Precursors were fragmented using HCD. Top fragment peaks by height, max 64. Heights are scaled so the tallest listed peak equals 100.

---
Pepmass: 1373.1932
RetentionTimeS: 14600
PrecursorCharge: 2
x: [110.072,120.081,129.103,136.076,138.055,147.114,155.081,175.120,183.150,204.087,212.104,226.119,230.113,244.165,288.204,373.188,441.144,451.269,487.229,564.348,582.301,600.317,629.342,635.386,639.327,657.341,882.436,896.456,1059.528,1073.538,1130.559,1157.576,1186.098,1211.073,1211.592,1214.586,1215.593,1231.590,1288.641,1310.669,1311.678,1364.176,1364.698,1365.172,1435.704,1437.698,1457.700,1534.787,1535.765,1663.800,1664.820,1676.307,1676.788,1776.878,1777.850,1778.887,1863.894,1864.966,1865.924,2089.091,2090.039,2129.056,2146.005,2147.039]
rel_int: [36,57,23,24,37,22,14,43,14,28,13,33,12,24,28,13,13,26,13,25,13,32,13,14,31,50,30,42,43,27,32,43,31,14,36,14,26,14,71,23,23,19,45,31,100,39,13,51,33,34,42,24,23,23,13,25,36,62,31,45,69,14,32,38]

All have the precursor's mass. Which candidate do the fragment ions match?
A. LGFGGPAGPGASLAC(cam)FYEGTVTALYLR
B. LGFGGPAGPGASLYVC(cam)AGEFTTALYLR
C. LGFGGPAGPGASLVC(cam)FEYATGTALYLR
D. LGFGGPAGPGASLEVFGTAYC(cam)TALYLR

D

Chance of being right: 0.99
Fragment assignments: imm(F) 120.081 | imm(Y) 136.076 | int(GP) 155.081 | y(1) 175.120 | int(GGP) 212.104 | int(GPA) 226.119 | int(GTA) 230.113 | y(2) 288.204 | y(3) 451.269 | y(4) 564.348 | b(7)-H2O 582.301 | b(7) 600.317 | a(8) 629.342 | y(5) 635.386 | b(8)-H2O 639.327 | b(8) 657.341 | b(11) 882.436 | y(7) 896.456 | y(8) 1059.528 | y(20)++ 1073.538 | y(9) 1130.559 | y(22)++ 1157.576 | y(23)++ 1186.098 | b(14) 1211.592 | y(24)++ 1214.586 | y(10) 1231.590 | y(11) 1288.641 | b(15) 1310.669 | b(15) 13C 1311.678 | p-H2O++ 1364.176 | p-NH3++ 1364.698 | y(12) 1435.704 | y(13) 1534.787 | y(14) 1663.800 | y(15) 1776.878 | y(16) 1863.894 | y(20)-NH3 2129.056